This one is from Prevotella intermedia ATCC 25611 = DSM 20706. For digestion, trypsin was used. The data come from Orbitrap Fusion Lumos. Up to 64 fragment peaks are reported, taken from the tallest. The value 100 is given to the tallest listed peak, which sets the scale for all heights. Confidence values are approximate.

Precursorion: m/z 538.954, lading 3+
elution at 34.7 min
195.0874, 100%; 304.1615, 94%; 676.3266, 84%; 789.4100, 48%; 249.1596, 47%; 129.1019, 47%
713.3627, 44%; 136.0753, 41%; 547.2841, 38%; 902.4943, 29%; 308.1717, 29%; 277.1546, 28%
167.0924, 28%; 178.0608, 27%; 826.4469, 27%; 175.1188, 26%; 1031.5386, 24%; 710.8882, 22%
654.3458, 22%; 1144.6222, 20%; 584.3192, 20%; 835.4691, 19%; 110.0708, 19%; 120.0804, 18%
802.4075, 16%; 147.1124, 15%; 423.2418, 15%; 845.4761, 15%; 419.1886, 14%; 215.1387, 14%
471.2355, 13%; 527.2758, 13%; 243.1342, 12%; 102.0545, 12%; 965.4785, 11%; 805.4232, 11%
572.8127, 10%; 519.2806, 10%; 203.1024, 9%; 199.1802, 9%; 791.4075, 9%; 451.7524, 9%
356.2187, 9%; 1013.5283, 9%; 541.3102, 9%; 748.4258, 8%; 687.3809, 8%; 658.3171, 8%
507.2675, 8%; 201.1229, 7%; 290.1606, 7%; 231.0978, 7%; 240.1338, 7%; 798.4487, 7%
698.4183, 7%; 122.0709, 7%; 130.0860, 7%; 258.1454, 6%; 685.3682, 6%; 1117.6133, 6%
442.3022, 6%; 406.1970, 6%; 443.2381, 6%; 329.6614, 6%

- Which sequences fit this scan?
  GHLYLELIEKDER
Confidence in the match: confident

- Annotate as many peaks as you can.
  E immonium = 102.0545 | H immonium = 110.0708 | Y immonium = 136.0753 | a2 = 167.0924 | y1 = 175.1188 | b2 = 195.0874 | internal-LE-CO = 215.1387 | internal-EK-H2O = 240.1338 | internal-LE = 243.1342 | internal-LY-CO = 249.1596 | internal-EK = 258.1454 | internal-LY = 277.1546 | b3-H2O = 290.1606 | y2 = 304.1615 | b3 = 308.1717 | y5-H2O++ = 329.6614 | internal-LEL = 356.2187 | internal-YLE = 406.1970 | y3 = 419.1886 | y7-NH3++ = 443.2381 | y7++ = 451.7524 | b4 = 471.2355 | y8-H2O++ = 507.2675 | internal-LYLE = 519.2806 | y4 = 547.2841 | y9++ = 572.8127 | b5 = 584.3192 | y10++ = 654.3458 | y5-H2O = 658.3171 | y5 = 676.3266 | a6 = 685.3682 | y11++ = 710.8882 | b6 = 713.3627 | y6 = 789.4100 | a7 = 798.4487 | b7 = 826.4469 | y7 = 902.4943 | y8-H2O = 1013.5283 | y8 = 1031.5386 | y9 = 1144.6222

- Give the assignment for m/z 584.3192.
  m/z 584.3192: b5, the first 5 residues (GHLYL), charge 1+.